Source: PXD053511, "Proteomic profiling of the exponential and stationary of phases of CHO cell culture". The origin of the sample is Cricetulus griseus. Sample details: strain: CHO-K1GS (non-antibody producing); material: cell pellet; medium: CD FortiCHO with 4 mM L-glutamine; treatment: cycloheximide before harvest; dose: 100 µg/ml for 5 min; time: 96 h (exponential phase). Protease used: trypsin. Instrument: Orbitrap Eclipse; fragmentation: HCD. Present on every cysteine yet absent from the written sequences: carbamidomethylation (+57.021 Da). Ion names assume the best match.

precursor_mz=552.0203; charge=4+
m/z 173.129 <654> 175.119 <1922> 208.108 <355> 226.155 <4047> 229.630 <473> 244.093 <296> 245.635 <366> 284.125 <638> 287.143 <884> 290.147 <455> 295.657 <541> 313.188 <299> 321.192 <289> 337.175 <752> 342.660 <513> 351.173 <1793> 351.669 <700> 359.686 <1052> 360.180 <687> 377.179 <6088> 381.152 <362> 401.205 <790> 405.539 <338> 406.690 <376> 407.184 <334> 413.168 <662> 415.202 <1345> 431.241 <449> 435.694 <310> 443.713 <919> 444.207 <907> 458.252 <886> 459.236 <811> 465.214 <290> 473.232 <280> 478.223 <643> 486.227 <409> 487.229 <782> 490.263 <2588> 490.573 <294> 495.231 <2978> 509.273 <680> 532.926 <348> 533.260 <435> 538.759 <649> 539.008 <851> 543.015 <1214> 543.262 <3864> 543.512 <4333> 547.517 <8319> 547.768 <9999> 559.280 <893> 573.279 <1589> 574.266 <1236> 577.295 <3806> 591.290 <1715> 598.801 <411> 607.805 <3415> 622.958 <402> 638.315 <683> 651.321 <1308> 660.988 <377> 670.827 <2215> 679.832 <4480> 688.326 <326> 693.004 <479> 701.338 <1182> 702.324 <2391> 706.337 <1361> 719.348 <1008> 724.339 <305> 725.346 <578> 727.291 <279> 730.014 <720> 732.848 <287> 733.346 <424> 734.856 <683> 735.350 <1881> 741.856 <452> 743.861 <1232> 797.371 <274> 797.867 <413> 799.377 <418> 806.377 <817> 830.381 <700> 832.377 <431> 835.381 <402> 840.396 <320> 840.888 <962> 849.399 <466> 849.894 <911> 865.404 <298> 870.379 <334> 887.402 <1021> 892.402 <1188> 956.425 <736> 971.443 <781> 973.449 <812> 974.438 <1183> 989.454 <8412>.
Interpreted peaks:
175.119,y1
290.147,y2
377.179,y3
490.263,y4
245.635,y4^2
577.295,y5
706.337,y6
835.381,y7
892.402,y8
989.454,y9
495.231,y9^2
559.280,y10^2
607.805,y11^2
405.539,y11^3
651.321,y12^2
679.832,y13^2
743.861,y14^2
865.404,y16^2
622.958,y17^3
693.004,y19^3
591.290,b5
719.348,b6
360.180,b6^2
473.232,y4-NH3
688.326,y6-H2O
971.443,y9-H2O
486.227,y9-H2O^2
598.801,y11-H2O^2
670.827,y13-H2O^2
734.856,y14-H2O^2
735.350,y14-NH3^2
799.377,y15-NH3^2
208.108,b2-H2O
321.192,b3-H2O
458.252,b4-H2O
459.236,b4-NH3
229.630,b4-H2O^2
573.279,b5-H2O
574.266,b5-NH3
287.143,b5-H2O^2
701.338,b6-H2O
702.324,b6-NH3
351.173,b6-H2O^2
830.381,b7-NH3
415.202,b7-H2O^2
887.402,b8-NH3
443.713,b8-H2O^2
444.207,b8-NH3^2
973.449,b9-H2O
974.438,b9-NH3
487.229,b9-H2O^2
741.856,b14-NH3^2
806.377,b15-NH3^2
849.399,b16-H2O^2
849.894,b16-NH3^2
547.517,precursor-H2O^4
547.768,precursor-NH3^4
226.155,int PK
244.093,int DQ
284.125,int PGE
313.188,int SPK
381.152,int HDQ
413.168,int PGEE
509.273,int PKPGE
638.315,int PKPGEE
Top hit: QPLHDQQGSPKPGEESLSDR
Assignment confidence: very strong
Formula: C91H145N29O35
Theoretical neutral mass: 2204.0458 Da
Matched intensity: 80%
Backbone bonds with an ion: 18 of 19
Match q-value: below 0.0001
Residues whose order the peaks leave open: P2-L3